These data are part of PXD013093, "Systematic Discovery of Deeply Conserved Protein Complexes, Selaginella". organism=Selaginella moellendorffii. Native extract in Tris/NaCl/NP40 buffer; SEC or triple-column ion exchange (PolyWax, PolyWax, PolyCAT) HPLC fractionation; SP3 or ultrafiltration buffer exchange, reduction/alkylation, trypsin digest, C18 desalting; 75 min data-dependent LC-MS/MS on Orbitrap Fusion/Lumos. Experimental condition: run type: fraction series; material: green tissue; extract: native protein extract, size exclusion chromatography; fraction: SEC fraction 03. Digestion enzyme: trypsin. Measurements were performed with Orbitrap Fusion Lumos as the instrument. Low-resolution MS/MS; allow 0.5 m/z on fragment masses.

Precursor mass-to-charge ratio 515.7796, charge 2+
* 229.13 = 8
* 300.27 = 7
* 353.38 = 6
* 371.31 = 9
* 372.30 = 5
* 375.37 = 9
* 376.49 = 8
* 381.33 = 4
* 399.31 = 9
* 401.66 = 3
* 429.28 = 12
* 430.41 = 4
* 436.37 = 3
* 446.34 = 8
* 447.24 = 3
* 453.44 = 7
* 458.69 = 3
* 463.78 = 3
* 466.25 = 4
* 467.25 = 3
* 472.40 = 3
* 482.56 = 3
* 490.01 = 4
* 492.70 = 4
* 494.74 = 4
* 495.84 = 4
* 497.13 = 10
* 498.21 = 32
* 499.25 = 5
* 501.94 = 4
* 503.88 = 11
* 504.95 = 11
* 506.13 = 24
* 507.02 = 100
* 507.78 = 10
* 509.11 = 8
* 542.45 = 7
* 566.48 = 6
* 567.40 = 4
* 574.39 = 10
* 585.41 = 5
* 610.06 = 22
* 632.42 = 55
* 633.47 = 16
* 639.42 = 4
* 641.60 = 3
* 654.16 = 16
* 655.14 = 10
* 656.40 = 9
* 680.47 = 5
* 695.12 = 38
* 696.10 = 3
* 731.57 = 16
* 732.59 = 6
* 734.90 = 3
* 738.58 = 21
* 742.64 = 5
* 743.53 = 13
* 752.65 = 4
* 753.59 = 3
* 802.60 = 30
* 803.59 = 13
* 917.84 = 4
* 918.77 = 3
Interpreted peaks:
m/z 507.02: p-H2O++
m/z 632.42: y6
m/z 802.60: y8
m/z 633.47: y6 isotope
m/z 731.57: y7
m/z 803.59: y8 isotope
m/z 429.28: y4-NH3
m/z 399.31: b4
m/z 371.31: a4
m/z 375.37: y3
m/z 656.40: b7
m/z 229.13: b2
m/z 446.34: y4
m/z 300.27: b3
m/z 732.59: y7 isotope
m/z 585.41: b6
m/z 430.41: y4-NH3 isotope
m/z 381.33: b4-H2O
m/z 447.24: y4 isotope
Peptide matches:
* IDAVDAATVR [99%]
PTMs: none | Matched intensity: 47% | Backbone bonds with an ion: 5 of 9 | Observed mass: 1029.545 Da | Order not fixed by the main ion series: I1-D2, D5-A6, T8-R10